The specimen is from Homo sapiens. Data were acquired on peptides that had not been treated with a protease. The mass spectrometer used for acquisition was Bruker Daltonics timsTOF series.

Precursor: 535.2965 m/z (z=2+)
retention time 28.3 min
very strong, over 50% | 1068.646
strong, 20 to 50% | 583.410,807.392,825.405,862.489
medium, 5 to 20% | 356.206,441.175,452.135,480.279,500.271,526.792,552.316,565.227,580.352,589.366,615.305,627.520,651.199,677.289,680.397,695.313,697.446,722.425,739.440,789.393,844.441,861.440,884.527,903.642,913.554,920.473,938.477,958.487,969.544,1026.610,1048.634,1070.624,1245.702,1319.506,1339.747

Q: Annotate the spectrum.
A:
* 583.410 = y5
* 697.446 = y6
* 825.405 = b7
* 938.477 = b8
* 695.313 = b6-NH3
* 807.392 = b7-H2O
* 920.473 = b8-H2O
* 526.792 = precursor-NH3++

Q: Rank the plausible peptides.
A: EENNPKLLL
Probability: 99%
Also possible: n/a

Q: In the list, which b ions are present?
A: b7 and b8.

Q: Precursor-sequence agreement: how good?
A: Calculated m/z: 535.2980; error: -2.9 ppm.

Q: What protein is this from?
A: Nuclear speckle splicing regulatory protein 1 (NSRP1, Q9H0G5), residues 87 to 95.